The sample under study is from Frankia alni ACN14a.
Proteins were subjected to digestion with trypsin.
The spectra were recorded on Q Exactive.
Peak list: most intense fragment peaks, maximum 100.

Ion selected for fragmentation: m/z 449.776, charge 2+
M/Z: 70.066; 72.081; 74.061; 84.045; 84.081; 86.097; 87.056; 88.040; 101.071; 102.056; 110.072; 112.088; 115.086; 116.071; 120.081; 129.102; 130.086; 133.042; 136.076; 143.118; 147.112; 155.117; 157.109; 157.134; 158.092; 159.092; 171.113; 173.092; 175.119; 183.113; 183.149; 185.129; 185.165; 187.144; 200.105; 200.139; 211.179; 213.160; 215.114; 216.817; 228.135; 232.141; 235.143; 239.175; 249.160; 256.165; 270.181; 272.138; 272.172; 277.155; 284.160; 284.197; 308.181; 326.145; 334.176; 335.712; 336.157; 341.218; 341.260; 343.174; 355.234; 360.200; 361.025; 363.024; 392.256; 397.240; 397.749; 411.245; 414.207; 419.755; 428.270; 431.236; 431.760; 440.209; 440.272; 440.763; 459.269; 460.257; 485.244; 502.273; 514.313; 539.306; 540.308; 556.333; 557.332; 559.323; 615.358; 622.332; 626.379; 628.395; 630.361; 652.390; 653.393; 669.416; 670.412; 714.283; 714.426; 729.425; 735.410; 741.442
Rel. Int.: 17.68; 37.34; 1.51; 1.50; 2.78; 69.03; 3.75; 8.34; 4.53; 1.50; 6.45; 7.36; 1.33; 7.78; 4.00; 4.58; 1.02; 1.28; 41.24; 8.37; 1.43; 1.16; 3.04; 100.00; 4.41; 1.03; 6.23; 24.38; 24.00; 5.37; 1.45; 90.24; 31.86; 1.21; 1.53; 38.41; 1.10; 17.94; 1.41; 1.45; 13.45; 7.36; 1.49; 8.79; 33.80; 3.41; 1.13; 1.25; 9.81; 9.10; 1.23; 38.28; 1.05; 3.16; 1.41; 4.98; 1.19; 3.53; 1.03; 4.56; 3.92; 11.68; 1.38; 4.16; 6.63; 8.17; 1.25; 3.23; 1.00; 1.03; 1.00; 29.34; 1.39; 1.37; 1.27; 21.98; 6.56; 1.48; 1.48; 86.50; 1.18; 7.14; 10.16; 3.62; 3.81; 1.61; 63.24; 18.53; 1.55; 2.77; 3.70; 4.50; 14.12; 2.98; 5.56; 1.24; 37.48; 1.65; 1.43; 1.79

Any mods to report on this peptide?
None.

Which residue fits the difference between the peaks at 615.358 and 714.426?
For a gap of 99.068, the match is valine (V), with residue mass 99.068.

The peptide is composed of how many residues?
It has 9 residues.

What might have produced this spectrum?
AIVLAAQGR
P(correct): 99%
Lower-ranked matches: none

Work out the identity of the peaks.
72.081 -> immonium V, 84.045 -> immonium Q-NH3, 86.097 -> immonium L/I, 101.071 -> immonium Q, 112.088 -> immonium R-NH3, 157.109 -> y1-H2O, 157.134 -> a2, 158.092 -> y1-NH3, 175.119 -> y1, 185.129 -> b2, 185.165 -> internal IV-CO, 213.160 -> internal IV, 215.114 -> y2-NH3, 232.141 -> y2, 256.165 -> internal LAA, 284.197 -> b3, 308.181 -> y6++, 343.174 -> y3-NH3, 355.234 -> internal VLAA, 360.200 -> y3, 414.207 -> y4-NH3, 431.236 -> y4, 485.244 -> y5-NH3, 502.273 -> y5, 615.358 -> y6, 714.426 -> y7
Probably co-isolated: AVVAVVGER, charge 2, m/z 450.27; its peaks: 171.113 -> b2, 270.181 -> b3, 341.218 -> b4, 559.323 -> y5, 630.361 -> y6, 729.425 -> y7